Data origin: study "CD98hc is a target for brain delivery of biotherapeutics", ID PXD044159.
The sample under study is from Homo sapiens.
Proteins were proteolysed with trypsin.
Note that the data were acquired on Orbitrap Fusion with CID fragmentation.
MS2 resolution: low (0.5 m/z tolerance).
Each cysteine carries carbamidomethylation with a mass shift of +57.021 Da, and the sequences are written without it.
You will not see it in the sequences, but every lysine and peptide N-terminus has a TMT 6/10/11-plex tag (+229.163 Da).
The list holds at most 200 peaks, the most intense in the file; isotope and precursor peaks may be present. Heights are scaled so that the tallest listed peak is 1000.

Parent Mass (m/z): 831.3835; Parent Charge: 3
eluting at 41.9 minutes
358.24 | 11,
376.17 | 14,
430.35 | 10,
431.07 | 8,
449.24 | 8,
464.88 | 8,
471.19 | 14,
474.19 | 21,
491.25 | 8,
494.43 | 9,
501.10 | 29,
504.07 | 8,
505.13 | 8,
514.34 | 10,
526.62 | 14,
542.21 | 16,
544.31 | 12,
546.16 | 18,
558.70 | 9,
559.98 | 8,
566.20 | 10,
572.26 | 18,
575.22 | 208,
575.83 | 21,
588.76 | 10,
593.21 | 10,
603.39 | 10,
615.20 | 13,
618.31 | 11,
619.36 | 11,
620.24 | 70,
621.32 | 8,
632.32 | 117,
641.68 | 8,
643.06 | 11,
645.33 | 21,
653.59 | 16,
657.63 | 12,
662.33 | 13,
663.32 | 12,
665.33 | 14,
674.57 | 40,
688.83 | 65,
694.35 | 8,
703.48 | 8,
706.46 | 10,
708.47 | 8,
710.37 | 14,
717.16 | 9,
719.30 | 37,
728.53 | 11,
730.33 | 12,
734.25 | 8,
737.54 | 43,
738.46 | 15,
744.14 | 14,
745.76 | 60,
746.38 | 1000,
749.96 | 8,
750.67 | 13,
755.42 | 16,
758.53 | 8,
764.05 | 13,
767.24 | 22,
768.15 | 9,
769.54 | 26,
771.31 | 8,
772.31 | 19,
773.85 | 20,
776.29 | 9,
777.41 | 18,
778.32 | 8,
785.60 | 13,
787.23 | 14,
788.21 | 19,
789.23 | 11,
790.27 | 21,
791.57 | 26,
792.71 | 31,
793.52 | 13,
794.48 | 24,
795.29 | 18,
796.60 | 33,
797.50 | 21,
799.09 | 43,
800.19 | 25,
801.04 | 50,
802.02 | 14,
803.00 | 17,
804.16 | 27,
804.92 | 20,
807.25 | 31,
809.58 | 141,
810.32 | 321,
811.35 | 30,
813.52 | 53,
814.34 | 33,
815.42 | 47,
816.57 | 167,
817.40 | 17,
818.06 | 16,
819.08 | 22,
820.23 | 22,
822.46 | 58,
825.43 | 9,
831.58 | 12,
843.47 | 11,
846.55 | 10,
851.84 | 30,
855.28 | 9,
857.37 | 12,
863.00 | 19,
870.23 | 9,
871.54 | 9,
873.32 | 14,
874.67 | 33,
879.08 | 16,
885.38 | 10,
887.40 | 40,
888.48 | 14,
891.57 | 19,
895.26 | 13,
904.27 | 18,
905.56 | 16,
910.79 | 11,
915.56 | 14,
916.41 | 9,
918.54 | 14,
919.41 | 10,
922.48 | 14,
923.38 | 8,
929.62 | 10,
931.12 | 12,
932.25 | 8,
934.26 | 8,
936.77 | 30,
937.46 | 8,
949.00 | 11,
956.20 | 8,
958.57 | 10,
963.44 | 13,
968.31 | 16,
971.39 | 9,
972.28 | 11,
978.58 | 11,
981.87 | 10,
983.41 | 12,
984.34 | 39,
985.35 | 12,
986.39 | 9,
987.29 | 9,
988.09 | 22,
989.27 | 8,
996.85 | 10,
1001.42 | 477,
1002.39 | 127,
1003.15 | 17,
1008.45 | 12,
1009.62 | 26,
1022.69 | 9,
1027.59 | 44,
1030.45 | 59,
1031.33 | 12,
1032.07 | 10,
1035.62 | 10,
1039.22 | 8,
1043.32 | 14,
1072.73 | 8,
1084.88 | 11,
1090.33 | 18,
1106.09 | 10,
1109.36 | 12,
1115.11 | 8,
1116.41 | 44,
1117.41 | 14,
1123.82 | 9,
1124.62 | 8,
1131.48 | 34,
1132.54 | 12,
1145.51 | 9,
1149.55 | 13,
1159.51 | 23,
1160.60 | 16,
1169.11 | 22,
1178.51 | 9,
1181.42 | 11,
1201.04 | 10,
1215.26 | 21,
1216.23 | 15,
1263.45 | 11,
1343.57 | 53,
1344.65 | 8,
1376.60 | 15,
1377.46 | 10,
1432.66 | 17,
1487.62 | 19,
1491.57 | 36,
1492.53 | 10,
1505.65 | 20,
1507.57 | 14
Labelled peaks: y5 (620.24), y6 +V (719.30), y7 +A (790.27), y9 +PN (1001.42), y10 +D (1116.41), y12 +NI (1343.57), b5++ (474.19), b7++ +SD (575.22), b8++ +N (632.32), b9++ +I (688.83), b10 +D (1491.57), b10++ (746.38), b12++ +PN (851.84), b18++ (1159.51), b7-H2O (1131.48), y5 isotope (621.32), y9 isotope (1002.39), y10 isotope (1117.41), b7-H2O isotope (1132.54), y12 isotope (1344.65), b10 isotope (1492.53)
Peptide matches:
* RLCQCSDNIDPNAVGNCNR (0.99)
Chemical formula: C94[13C]4H163N34[15N]O35S3 | Monoisotopic mass: 2491.1318 Da | Explained intensity: 41% | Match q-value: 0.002 | Neutral mass: 2491.129 Da | Peptide ends: one end was not made by the enzyme